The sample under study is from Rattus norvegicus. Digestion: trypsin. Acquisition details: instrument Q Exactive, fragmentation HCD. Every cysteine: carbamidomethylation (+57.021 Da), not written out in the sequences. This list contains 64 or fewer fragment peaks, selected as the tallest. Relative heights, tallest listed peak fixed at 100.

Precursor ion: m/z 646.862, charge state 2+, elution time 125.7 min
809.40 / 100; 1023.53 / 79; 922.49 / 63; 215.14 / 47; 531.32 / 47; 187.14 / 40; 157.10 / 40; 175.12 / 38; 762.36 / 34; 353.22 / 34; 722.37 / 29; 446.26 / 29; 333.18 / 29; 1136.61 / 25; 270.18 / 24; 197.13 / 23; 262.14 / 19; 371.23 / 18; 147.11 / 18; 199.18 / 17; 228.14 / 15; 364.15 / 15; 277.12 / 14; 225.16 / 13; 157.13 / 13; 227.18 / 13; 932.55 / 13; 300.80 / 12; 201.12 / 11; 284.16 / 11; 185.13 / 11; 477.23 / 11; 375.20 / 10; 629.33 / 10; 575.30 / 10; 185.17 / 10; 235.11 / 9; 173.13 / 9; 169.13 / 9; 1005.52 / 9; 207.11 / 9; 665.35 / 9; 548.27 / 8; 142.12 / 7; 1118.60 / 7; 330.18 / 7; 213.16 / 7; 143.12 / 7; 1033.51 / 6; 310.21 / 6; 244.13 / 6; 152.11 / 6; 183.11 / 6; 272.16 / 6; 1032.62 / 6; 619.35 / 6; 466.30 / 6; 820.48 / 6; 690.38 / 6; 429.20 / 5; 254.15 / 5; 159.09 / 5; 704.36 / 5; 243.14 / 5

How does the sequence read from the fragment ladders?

Neutral precursor mass: 1291.709 Da, from m/z 646.862 at charge 2+.

y fragments, read from the C-terminus, starting with one water and one proton (19.018):
y1 147.11: +128.09 = K
y2 262.14: +115.03 = D
y3 333.18: +71.04 = A
y4 446.26: +113.08 = L/I
y5 575.30: +129.04 = E
y6 722.37: +147.07 = F
y7 809.40: +87.03 = S
y8 922.49: +113.09 = L/I
y9 1023.53: +101.04 = T
y10 1136.61: +113.08 = L/I
Last y -> MH+ (whole peptide): 156.11 = maybe R, or G + V; order not shown

For the b series, read from the N-terminus and start from a proton (1.007):
b(n) 157.10: +156.09 = maybe R, or G + V; order not shown
b(n) 270.18: +113.08 = L/I
b(n) 371.23: +101.05 = T

Result: [gap 156.09]LTLSFELADK, incomplete where a mass is shown. L stands for leucine or isoleucine, which have the same mass.

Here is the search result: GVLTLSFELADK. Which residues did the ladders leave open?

156.09 = GV (calculated 156.090)
The whole peptide comes to 1291.702 Da, against 1291.709 measured.

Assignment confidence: 0.99
Peak assignments: 147.11 -> y1 | 262.14 -> y2 | 333.18 -> y3 | 446.26 -> y4 | 575.30 -> y5 | 722.37 -> y6 | 809.40 -> y7 | 922.49 -> y8 | 1023.53 -> y9 | 1136.61 -> y10 | 157.10 -> b2 | 270.18 -> b3 | 371.23 -> b4 | 244.13 -> y2-18 | 704.36 -> y6-18 | 1005.52 -> y9-18 | 353.22 -> b4-18 | 466.30 -> b5-18 | 157.13 -> int. LA-28 | 173.13 -> int. LS-28 | 183.11 -> int. LS-18 | 185.13 -> int. LA | 185.17 -> int. VL-28 | 187.14 -> int. LT-28 | 197.13 -> int. LT-18 | 201.12 -> int. LS | 207.11 -> int. SF-28 | 213.16 -> int. VL | 215.14 -> int. LT | 235.11 -> int. SF | 243.14 -> int. EL | 277.12 -> int. FE | 364.15 -> int. SFE | 429.20 -> int. ELAD | 477.23 -> int. LSFE